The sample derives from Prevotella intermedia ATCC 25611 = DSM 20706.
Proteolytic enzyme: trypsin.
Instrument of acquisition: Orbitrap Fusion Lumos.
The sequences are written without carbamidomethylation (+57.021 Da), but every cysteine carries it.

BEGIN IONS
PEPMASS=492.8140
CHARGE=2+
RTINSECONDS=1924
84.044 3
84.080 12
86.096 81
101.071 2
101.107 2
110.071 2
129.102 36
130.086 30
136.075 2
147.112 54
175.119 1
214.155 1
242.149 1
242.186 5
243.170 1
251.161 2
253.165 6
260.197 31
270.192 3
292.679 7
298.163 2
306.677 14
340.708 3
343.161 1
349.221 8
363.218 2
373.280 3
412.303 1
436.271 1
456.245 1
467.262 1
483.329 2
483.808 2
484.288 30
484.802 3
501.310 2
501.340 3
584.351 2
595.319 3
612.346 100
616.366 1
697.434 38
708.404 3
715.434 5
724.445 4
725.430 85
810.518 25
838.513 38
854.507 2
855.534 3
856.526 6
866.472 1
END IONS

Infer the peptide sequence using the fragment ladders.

Since the precursor at m/z 492.8140 has charge 2+, its neutral mass is 983.613 Da.

In the y series, reading runs from the C-terminus and begins at water plus a proton (19.018):
y1 147.112: +128.094 = K
y2 260.197: +113.085 = L/I
y3 373.280: +113.083 = L/I
y4 501.340: +128.060 = Q
y5 616.366: +115.026 = D
y6 715.434: +99.068 = V
Interval from the last y ion to the full peptide (MH+): 269.19 = a mass that would fit L/I + R

We read the b series from the N-terminus, starting from a proton (1.007):
b2 270.192: +269.185 = a mass that would fit L/I + R
b4 484.288: +214.096 = a mass that would fit D + V
b5 612.346: +128.058 = Q
b6 725.430: +113.084 = L/I
b7 838.513: +113.083 = L/I
Spacing between the final b ion and MH+ minus water: 128.10 = K

Sequence with mass gaps: {269.185}VDQLLK. L = Leu or Ile.

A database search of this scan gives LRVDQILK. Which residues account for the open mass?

LR weighs 269.185, for the gap of 269.185.
Whole peptide: calculated 983.613 Da, measured 983.613.

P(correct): 0.99
Interpreted peaks:
84.044: Q-NH3 immonium
84.080: K-NH3 immonium
86.096: L/I immonium
101.071: Q immonium
101.107: K immonium
129.102: y1-H2O
130.086: y1-NH3
147.112: y1
214.155: internal QI-CO
242.149: internal QI
242.186: y2-H2O
243.170: y2-NH3
253.165: b2-NH3
260.197: y2
270.192: b2
298.163: b5-NH3^2
306.677: b5^2
343.161: internal VDQ
363.218: b6^2
373.280: y3
436.271: y7^2
456.245: internal VDQI
467.262: b4-NH3
483.329: y4-H2O
483.808: prec-H2O^2
484.288: b4
501.340: y4
584.351: a5
595.319: b5-NH3
612.346: b5
616.366: y5
697.434: a6
708.404: b6-NH3
715.434: y6
725.430: b6
810.518: a7
838.513: b7
854.507: y7-NH3